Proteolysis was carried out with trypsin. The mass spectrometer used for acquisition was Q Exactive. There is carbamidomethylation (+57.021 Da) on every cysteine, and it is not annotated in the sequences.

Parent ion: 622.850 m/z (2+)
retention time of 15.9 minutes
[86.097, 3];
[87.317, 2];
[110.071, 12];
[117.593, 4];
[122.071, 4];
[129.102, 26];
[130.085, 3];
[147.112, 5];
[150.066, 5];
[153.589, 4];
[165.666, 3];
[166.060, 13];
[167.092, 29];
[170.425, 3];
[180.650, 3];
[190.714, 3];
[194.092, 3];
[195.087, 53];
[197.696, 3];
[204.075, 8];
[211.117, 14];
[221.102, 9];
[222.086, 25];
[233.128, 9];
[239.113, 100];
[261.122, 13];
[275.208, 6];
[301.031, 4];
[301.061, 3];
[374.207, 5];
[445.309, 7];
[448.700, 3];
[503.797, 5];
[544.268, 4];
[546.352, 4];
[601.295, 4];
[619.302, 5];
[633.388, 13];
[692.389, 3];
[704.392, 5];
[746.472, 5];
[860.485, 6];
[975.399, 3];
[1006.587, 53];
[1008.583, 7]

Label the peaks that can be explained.
mz,ion
147.112,y1
275.208,y2
445.309,y4
546.352,y5
633.388,y6
746.472,y7
1006.587,y9
503.797,y9²⁺
239.113,b2
129.102,y1-H2O
130.085,y1-NH3
221.102,b2-H2O
211.117,a2
233.128,internal PY-CO
261.122,internal PY
374.207,internal PYI
619.302,internal PYISTG
86.097,immonium L/I
110.071,immonium H

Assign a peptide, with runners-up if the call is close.
THPYISTGLKK (confident)

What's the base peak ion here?
You are looking at b2 at m/z 239.113, which corresponds to the first 2 residues (TH), charge 1+.

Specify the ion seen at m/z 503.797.
At m/z 503.797: y9²⁺, corresponding to the last 9 residues (PYISTGLKK), charge 2+.

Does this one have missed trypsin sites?
missed=1; after K10.